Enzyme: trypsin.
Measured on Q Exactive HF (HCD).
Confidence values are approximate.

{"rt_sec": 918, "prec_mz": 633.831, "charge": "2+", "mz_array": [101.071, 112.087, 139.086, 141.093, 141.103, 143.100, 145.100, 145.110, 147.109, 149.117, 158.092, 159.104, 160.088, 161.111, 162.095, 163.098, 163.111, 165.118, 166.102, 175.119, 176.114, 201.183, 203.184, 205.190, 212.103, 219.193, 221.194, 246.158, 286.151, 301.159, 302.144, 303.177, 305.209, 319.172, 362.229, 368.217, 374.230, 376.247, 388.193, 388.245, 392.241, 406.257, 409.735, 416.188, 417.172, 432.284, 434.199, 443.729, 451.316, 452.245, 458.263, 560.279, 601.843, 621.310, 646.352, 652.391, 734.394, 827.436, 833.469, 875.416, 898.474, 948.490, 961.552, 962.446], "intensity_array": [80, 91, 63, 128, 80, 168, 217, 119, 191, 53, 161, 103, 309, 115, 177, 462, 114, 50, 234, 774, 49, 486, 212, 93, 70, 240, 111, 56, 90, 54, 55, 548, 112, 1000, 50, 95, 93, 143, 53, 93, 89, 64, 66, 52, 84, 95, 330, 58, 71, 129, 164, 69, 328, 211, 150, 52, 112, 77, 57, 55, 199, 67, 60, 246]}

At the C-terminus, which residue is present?
Arginine, i.e. R.

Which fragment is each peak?
  175.119 y1
  319.172 y3
  434.199 y4
  646.352 y6
  875.416 y9
  392.241 b1
  621.310 b4
  734.394 b5
  833.469 b6
  948.490 b7
  158.092 y1-NH3
  301.159 y3-H2O
  302.144 y3-NH3
  416.188 y4-H2O
  417.172 y4-NH3
  112.087 imm R-NH3
  305.209 tag ion

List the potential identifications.
[iTRAQ8plex]-SGGDLVN[Deamidated]GSR
Conf.: firm